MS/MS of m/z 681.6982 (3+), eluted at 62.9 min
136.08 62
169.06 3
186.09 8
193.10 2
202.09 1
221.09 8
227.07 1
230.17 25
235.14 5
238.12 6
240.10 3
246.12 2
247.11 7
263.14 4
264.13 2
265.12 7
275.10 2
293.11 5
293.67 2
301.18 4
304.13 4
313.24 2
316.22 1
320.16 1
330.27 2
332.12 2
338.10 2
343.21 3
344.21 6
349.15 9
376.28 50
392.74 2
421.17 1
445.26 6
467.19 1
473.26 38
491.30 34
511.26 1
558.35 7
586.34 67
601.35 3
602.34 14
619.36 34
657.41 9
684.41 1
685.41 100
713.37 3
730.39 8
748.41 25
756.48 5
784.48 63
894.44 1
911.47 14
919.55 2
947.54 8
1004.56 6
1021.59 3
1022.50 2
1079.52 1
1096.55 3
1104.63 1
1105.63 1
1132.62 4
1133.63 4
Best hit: (tmt)-NELVVYGQYEQDK(tmt) [confident]
Formula: C86[13C]8H145N19[15N]2O29; Calculated mass: 2042.0726 Da; Backbone bonds with an ion: 12 of 12; Neutral mass: 2042.073 Da; Order not fixed by the main ion series: none
Ions assigned:
136.08 62 imm. Y
169.06 3 ?
186.09 8 int GQ
193.10 2 int YG-CO
202.09 1 ?
221.09 8 int YG
227.07 1 ?
230.17 25 whole tag
235.14 5 int VY-CO
238.12 6 ?
240.10 3 ?
246.12 2 ?
247.11 7 ?
263.14 4 int VY
264.13 2 ?
265.12 7 int YE-CO
275.10 2 int YE-H2O
293.11 5 int YE
293.67 2 ?
301.18 4 y3-H2O++
304.13 4 ?
313.24 2 ?
316.22 1 a1
320.16 1 int VYG
330.27 2 ?
332.12 2 ?
338.10 2 ?
343.21 3 ?
344.21 6 b1
349.15 9 int YGQ
376.28 50 y1
392.74 2 ?
421.17 1 int QYE
445.26 6 a2
467.19 1 ?
473.26 38 b2
491.30 34 y2
511.26 1 y6-H2O++
558.35 7 a3
586.34 67 b3
601.35 3 y3-H2O
602.34 14 y3-NH3
619.36 34 y3
657.41 9 a4
684.41 1 ?
685.41 100 b4
713.37 3 ?
730.39 8 y4-H2O
748.41 25 y4
756.48 5 a5
784.48 63 b5
894.44 1 y5-NH3
911.47 14 y5
919.55 2 a6
947.54 8 b6
1004.56 6 b7
1021.59 3 ?
1022.50 2 y6-NH3
1079.52 1 y7-NH3
1096.55 3 y7
1104.63 1 a8
1105.63 1 a8 M+1
1132.62 4 b8
1133.63 4 b8 M+1

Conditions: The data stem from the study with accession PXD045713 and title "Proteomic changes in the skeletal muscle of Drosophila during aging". Derived from Drosophila melanogaster. Sample conditions: run type: fraction series; strain: w1118; material: thorax (skeletal muscle), male; mixed conditions: age 1 week and 8 weeks; fraction: 10. Proteins were digested with trypsin. The instrument was Orbitrap Fusion, and the fragmentation method was HCD.